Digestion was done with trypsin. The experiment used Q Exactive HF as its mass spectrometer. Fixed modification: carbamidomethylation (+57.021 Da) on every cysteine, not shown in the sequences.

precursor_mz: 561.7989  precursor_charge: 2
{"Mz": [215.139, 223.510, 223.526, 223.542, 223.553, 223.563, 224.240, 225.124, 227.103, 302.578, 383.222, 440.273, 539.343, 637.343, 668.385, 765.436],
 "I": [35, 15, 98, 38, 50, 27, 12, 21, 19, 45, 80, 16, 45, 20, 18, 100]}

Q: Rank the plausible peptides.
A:
1) ELDPEVHRK (almost certain, 99%)

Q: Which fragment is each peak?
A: y3 = 440.273; y4 = 539.343; y5 = 668.385; y6 = 765.436; y6^2 = 383.222; b2-H2O = 225.124; a2 = 215.139; internal-PE = 227.103

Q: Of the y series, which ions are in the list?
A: y3, y4, y5 and y6.

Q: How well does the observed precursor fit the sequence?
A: The calculated m/z is 561.7987, so the error is +0.3 ppm.

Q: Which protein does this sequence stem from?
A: 60S ribosomal protein L5 (KK1_033824, A0A151RQ51), residues 378 to 386; it is shared, with other genes numbering 1.